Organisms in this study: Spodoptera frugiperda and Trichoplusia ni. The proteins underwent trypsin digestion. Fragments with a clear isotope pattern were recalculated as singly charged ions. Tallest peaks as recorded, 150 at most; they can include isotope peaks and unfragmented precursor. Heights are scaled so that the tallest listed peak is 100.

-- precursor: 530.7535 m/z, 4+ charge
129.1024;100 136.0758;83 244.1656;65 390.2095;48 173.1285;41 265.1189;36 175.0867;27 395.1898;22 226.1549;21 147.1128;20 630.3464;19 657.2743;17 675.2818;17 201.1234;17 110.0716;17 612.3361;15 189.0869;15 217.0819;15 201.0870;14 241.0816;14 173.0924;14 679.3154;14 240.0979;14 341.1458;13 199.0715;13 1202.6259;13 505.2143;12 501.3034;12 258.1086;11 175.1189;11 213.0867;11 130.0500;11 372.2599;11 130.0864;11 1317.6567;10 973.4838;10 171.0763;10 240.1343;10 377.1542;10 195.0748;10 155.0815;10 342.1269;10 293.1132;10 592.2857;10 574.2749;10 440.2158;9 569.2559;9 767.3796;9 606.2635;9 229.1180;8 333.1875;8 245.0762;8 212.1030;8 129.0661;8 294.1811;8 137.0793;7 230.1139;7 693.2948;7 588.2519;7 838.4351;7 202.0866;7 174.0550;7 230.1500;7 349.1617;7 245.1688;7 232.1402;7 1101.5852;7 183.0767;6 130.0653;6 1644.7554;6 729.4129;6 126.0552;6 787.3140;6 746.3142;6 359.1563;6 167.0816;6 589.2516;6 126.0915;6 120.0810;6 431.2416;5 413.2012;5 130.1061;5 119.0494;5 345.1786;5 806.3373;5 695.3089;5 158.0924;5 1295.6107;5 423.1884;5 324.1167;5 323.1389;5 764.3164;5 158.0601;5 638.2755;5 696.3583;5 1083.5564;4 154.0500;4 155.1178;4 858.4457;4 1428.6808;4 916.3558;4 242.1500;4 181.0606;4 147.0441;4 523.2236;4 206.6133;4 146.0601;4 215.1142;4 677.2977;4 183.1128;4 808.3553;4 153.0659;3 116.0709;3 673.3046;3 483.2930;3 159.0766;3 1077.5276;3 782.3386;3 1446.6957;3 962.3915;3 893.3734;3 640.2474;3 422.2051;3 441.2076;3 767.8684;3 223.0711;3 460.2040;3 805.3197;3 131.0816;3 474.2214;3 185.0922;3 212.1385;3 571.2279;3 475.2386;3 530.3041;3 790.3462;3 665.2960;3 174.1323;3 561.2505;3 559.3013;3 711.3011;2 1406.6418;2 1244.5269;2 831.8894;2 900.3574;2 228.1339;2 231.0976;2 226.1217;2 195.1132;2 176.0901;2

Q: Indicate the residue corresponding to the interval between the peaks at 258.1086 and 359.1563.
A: For a gap of 101.0477, the match is threonine (T), with residue mass 101.0477.

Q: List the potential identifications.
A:
  QETVESEDTKDEVEEKPK | almost certain, 99%

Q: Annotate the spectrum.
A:
- 129.10: y1-H2O+
- 130.09: y1-NH3+
- 147.11: y1+
- 226.15: y2-H2O+
- 230.11: a2+
- 240.10: b2-H2O+
- 241.08: b2-NH3+
- 242.15: y4-H2O++
- 244.17: y2+
- 245.17: y2+ iso1
- 258.11: b2+
- 341.15: b3-H2O+
- 342.13: b3-NH3+
- 345.18: int DTK
- 359.16: b3+
- 372.26: y3+
- 440.22: b4-H2O+
- 460.20: int DTKD
- 474.22: int EDTK
- 483.29: y4-H2O+
- 501.30: y4+
- 569.26: b5-H2O+
- 612.34: y5-H2O+
- 630.35: y5+
- 657.27: b6-NH3+
- 729.41: y6+
- 831.89: y14++
- 900.36: b8-H2O+
- 973.48: y8+
- 1101.59: y9+
- 1202.63: y10+
- 1244.53: b11-H2O+
- 1317.66: y11+
- 1428.68: y12-H2O+
- 1446.70: y12+
- 1644.76: y14-H2O+

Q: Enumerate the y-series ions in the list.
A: y1, y2, y3, y4, y5, y6, y8, y9, y10, y11, y12 and y14.